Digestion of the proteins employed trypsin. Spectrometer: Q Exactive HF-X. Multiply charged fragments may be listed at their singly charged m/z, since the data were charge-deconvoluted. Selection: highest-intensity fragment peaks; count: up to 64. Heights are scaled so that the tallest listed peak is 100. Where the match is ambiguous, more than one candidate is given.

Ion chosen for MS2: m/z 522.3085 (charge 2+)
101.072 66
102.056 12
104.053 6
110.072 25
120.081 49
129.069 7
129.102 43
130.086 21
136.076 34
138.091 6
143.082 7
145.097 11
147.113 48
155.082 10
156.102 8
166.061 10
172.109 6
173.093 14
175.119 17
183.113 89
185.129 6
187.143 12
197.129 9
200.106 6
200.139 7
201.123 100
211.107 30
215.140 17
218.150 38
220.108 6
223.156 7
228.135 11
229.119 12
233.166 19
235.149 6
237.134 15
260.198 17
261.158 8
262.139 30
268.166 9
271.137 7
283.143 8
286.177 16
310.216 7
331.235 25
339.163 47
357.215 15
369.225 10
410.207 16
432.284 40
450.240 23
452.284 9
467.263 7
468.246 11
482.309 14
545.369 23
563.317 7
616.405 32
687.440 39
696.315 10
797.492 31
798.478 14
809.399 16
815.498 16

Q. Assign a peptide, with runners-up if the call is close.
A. EVQAALTLAK
Conf.: 0.99
Other contenders: none

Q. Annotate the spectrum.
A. 201.12 -> a2; 101.07 -> Q immonium; 147.11 -> y1; 339.16 -> b3-H2O; 129.10 -> y1-H2O; 432.28 -> y4; 687.44 -> y7; 218.15 -> y2; 616.41 -> y6; 797.49 -> y8-H2O; 211.11 -> b2-H2O; 331.24 -> y3; 545.37 -> y5; 130.09 -> y1-NH3; 215.14 -> internal LT; 286.18 -> internal ALT; 815.50 -> y8; 410.21 -> b4-H2O; 357.22 -> internal AALT; 798.48 -> y8-NH3; 229.12 -> b2; 102.06 -> a1; 187.14 -> internal LT-CO; 228.14 -> internal VQ; 268.17 -> internal ALT-H2O; 197.13 -> internal LT-H2O; 200.14 -> y2-H2O; 143.08 -> internal AA; 185.13 -> internal AL

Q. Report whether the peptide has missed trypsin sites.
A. Missed cleavages: none.

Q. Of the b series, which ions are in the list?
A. b2.